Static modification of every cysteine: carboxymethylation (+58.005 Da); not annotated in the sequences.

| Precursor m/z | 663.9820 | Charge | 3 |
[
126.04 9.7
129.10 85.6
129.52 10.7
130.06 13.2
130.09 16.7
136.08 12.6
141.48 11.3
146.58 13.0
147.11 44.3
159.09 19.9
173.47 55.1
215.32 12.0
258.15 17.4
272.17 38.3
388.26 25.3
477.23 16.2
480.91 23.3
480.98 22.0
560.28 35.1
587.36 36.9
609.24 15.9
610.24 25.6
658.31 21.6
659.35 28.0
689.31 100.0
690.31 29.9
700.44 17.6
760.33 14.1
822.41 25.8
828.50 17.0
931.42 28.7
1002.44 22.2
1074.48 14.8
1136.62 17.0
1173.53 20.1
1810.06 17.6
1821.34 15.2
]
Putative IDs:
  KTNDDWWQVKPDENSK	0.90
Modifications: none; Theoretical neutral mass: 1988.9228 Da; Intensity explained: 40%; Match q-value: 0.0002; Source protein: Rho GTPase-activating protein 12 (ARHGAP12, Q8IWW6); Residues: 45-60; Precursor neutral mass: 1988.924 Da; Order not fixed by the main ion series: T2-W6, W7-Q8, P11-D12, E13-S15
Peak labels:
689.31	y6
129.10	y1-H2O
147.11	y1
931.42	y15 2+
658.31	p-NH3 3+
1173.53	b9
159.09	immonium W
130.09	y1-NH3
477.23	y4
1074.48	b8
760.33	b6

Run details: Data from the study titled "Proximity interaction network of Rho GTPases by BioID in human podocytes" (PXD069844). Organism: Homo sapiens. Recorded for this sample: material: immortalized podocytes, streptavidin pulldown; treatment: BioID bait Rac1; genotype: nucleotide-free mutant. The protease used was trypsin. Instrument | Orbitrap Fusion.